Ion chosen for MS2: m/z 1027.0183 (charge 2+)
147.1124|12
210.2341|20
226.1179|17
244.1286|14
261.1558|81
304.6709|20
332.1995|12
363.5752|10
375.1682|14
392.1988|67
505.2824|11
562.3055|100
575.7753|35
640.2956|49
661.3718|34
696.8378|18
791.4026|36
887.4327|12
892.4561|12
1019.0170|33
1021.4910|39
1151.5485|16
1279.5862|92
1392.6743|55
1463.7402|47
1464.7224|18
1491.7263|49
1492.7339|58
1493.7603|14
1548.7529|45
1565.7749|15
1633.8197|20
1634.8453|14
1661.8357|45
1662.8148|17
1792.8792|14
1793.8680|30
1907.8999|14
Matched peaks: [(147.1124, "y1"), (261.1558, "y2"), (392.1988, "y3"), (505.2824, "y4"), (562.3055, "y5"), (661.3718, "y6"), (1662.8148, "y14"), (791.4026, "b6"), (892.4561, "b7"), (1021.4910, "b8"), (575.7753, "b9(2+)"), (1279.5862, "b10"), (640.2956, "b10(2+)"), (1392.6743, "b11"), (696.8378, "b11(2+)"), (1491.7263, "b12"), (1548.7529, "b13"), (1661.8357, "b14"), (1792.8792, "b15"), (244.1286, "y2-NH3"), (375.1682, "y3-NH3"), (1463.7402, "a12"), (1492.7339, "b12 13C")]
What it could be:
1) FRSE(+57.02)TITEEELVGLMNK	45%
2) (+57.02)-FRSETITEEELVGLMNK	25%
3) another sequence or form	30%
These differ only in where the modification sits.
Neutral mass: 2052.022 Da

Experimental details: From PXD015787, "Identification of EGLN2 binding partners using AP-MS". Sample organism: Homo sapiens. Conditions of this sample: material: cell lysate GST pull-down; extract: GST affinity purification, tryptic peptides. The proteins underwent trypsin digestion. The instrument was Q Exactive, and the fragmentation method was HCD.